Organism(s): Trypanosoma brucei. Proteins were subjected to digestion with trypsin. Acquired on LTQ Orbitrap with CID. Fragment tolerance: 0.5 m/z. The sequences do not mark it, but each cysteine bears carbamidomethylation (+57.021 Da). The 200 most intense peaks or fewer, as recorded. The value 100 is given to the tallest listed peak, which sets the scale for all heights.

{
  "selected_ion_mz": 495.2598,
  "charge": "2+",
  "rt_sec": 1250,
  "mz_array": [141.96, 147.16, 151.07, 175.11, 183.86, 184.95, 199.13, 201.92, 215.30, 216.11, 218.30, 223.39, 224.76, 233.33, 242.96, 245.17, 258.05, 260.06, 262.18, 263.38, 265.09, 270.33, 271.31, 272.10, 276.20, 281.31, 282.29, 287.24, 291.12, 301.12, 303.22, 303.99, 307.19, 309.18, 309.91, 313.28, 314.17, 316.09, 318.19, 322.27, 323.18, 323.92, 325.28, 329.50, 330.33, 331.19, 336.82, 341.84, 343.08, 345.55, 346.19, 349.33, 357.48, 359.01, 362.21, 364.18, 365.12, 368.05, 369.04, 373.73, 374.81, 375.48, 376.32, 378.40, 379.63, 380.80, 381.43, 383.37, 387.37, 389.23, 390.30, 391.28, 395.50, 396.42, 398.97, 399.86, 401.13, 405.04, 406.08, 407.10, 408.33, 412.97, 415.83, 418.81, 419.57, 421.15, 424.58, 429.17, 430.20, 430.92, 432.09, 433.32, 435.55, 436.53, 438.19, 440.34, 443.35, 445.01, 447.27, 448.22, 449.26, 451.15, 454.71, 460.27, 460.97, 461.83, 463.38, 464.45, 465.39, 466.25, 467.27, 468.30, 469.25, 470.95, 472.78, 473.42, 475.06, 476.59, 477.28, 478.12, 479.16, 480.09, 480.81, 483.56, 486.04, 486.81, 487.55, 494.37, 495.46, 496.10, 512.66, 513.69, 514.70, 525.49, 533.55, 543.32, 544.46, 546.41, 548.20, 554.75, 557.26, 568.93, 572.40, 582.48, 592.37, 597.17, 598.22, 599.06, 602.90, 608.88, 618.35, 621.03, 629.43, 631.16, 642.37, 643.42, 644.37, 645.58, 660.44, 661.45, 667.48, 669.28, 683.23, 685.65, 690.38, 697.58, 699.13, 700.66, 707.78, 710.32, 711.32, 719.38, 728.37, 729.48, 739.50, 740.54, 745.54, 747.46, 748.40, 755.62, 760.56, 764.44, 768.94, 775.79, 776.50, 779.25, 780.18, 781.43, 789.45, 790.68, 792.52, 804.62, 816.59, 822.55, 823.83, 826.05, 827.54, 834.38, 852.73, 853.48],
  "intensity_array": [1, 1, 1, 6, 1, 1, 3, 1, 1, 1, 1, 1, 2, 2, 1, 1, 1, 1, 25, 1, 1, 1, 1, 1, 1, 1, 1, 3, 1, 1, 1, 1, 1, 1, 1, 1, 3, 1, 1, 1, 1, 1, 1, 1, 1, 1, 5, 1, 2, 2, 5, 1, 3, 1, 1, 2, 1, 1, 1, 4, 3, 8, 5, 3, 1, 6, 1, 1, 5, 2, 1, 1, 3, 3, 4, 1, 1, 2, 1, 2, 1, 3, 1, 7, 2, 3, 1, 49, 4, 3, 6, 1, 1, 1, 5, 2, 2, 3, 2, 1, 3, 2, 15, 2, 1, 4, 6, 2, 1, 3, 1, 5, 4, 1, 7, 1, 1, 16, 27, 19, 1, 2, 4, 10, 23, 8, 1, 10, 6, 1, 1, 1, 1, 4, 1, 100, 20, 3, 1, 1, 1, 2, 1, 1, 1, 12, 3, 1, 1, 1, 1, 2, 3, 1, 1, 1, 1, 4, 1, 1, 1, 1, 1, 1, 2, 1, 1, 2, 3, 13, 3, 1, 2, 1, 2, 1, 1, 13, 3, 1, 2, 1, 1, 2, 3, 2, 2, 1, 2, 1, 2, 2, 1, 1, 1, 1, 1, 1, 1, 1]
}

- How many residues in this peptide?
  It has 9 residues.

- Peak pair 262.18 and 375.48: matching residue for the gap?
  The spacing comes out at 113.30. That corresponds to leucine or isoleucine (L/I), residue mass 113.08.

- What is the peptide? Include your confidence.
  ELGM[Oxidation]PALSR
Conf.: 99%

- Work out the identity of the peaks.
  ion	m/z
y1	175.11
y2	262.18
y3	375.48
y5	543.32
y7	747.46
b4-H2O	429.17
b6-H2O	597.17
b7-H2O	710.32
b4-H2O isotope	430.20
y5 isotope	544.46
b6-H2O isotope	598.22
b7-H2O isotope	711.32
y7 isotope	748.40

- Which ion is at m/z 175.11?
  At m/z 175.11 the ion is y1, which denotes the last residue (R), charge 1+.